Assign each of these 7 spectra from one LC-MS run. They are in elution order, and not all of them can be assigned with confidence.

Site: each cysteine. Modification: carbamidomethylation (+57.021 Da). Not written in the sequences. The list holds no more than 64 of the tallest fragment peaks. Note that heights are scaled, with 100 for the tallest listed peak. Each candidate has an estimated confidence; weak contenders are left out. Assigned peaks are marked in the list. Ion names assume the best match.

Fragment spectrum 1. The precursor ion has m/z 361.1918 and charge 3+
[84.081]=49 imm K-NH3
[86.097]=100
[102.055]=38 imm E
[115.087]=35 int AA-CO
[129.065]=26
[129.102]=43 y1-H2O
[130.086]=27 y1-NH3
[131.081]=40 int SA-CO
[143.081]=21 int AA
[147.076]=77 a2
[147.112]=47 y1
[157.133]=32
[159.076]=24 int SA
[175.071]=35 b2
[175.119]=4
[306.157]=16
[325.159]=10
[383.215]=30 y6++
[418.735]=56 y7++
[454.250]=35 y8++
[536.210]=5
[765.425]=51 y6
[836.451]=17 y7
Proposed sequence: SSAASFRVEK, probability 0.90
Monoisotopic mass: 1080.5564 Da; Precursor error: -2.6 ppm; Protein match: Aspartate ammonia-lyase (aspA, Q88C45); Observed mass: 1080.554 Da

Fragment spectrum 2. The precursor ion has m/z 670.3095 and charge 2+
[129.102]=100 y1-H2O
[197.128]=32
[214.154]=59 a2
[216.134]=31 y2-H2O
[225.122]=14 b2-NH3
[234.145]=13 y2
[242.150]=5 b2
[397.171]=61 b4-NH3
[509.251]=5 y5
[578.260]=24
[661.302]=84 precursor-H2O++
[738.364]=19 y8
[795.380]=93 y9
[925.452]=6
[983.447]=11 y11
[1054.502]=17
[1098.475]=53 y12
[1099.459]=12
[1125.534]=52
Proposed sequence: QIDGMGGATSSTSK, probability 0.90
Monoisotopic mass: 1338.6085 Da; Precursor error: -3.1 ppm; Protein match: Aconitate isomerase (prpF, Q88KF3); Observed mass: 1338.604 Da

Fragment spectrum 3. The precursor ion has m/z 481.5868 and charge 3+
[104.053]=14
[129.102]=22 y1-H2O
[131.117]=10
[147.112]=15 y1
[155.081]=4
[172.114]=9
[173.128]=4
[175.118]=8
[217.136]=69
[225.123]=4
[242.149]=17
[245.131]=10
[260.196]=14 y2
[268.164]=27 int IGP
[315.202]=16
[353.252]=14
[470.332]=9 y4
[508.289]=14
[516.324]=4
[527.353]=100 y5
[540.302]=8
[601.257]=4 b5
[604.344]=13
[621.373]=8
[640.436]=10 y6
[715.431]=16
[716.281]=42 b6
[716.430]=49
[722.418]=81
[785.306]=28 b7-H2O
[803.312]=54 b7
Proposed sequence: EREADDSIGPLIK, probability 0.99
Monoisotopic mass: 1441.7413 Da; Precursor error: -1.9 ppm; Protein match: Xenobiotic reductase B (xenB, Q88PD0); Observed mass: 1441.739 Da

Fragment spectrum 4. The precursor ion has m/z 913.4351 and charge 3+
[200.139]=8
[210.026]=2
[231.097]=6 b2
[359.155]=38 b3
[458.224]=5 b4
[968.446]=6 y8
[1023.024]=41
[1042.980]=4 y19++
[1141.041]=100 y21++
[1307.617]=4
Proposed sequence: TEQVPVEANAMTLATVDGEGRPHCR, probability 0.60; anything else, probability 0.40
Observed mass: 2737.283 Da

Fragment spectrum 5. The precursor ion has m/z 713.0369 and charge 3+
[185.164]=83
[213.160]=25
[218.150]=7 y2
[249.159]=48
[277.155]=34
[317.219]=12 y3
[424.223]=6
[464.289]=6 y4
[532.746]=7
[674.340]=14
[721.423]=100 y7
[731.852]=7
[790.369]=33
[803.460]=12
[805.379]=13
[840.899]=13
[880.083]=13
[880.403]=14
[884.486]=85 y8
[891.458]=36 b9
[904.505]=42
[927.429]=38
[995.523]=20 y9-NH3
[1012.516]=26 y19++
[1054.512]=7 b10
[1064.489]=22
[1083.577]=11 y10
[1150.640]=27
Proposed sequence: LKSEFGGTAYAQYGSLFVAK, probability 0.90
Monoisotopic mass: 2136.0892 Da; Precursor error: -0.1 ppm; Protein match: Ancillary SecYEG translocon subunit (PP_0855, Q88PJ5); Observed mass: 2136.089 Da

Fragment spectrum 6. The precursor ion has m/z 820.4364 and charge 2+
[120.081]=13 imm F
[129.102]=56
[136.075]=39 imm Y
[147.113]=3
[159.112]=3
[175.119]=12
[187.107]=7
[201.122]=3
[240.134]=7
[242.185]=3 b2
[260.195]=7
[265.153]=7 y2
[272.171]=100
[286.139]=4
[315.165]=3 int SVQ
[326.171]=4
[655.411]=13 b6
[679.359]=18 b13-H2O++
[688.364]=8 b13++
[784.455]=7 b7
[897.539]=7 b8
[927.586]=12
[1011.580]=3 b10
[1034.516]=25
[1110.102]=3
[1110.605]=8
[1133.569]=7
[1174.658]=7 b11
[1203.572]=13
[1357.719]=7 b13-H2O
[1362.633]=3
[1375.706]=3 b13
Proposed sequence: IKSVQVELGGYNSVF, probability 0.99
Monoisotopic mass: 1638.8617 Da; Precursor error: -2.1 ppm; Protein match: Betaine aldehyde dehydrogenase (betB, Q88CW7); Observed mass: 1638.858 Da

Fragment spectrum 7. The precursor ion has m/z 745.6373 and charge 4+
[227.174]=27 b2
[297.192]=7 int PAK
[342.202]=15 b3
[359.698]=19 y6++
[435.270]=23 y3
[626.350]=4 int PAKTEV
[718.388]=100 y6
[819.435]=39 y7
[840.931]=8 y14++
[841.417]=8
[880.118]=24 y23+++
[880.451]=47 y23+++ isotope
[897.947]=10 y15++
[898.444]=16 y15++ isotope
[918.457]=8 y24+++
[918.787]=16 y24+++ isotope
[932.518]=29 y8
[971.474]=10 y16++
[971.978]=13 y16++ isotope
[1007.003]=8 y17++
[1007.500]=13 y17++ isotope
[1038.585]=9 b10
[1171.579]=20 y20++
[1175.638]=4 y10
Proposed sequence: ILDPAKTEVAFNSTWMDKLTPADFIR, probability 0.90
Monoisotopic mass: 2978.5212 Da; Precursor error: -0.4 ppm; Protein match: Tyrosine--tRNA ligase (tyrS, Q88QQ2); Observed mass: 2978.520 Da

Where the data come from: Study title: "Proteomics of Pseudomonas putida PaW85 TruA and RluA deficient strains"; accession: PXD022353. Sample species: Pseudomonas putida KT2440. Conditions of this sample: strain: PaW85 (KT2440 isogenic); material: whole cells; genotype: rluA deletion; medium: M9 glucose + casamino acids; time: mid-log phase. The digestion used trypsin. Run on LTQ Orbitrap XL.